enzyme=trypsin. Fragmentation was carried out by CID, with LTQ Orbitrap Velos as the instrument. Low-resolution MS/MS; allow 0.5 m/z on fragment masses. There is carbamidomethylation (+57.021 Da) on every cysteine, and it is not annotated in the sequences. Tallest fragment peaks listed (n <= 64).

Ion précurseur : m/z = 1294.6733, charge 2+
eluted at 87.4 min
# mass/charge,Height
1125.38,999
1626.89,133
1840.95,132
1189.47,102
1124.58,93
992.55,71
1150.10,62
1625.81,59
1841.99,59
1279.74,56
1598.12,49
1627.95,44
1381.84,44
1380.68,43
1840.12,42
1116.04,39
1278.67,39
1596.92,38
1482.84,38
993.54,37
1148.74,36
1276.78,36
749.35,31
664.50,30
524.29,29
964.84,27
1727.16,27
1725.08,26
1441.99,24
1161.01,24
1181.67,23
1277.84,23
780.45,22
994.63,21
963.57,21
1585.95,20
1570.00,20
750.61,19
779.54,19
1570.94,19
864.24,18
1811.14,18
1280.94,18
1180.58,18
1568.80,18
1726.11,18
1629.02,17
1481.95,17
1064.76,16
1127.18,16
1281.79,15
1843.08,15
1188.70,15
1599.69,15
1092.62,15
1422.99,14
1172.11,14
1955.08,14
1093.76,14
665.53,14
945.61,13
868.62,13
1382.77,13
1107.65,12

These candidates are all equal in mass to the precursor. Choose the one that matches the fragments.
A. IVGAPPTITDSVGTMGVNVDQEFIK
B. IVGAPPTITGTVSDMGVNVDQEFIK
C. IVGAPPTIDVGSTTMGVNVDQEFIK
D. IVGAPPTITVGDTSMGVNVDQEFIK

Best fit: C
Matched b and y fragment ions: 11 for A, 12 for B, 18 for C and 10 for D.

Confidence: high
Peak assignments: 664.50 y(5), 992.55 y(8) +NVD, 1148.74 y(10) +GV, 1279.74 y(11) +M, 1380.68 y(12) +T, 1625.81 y(15) +GST, 1725.08 y(16) +V, 1840.12 y(17) +D, 1124.58 y(21)^2, 749.35 b(8), 963.57 b(10) +DV, 1107.65 b(12) +GS, 1596.92 b(17), 665.53 y(5) 13C, 993.54 y(8) 13C, 1280.94 y(11) 13C, 1381.84 y(12) 13C, 1726.11 y(16) 13C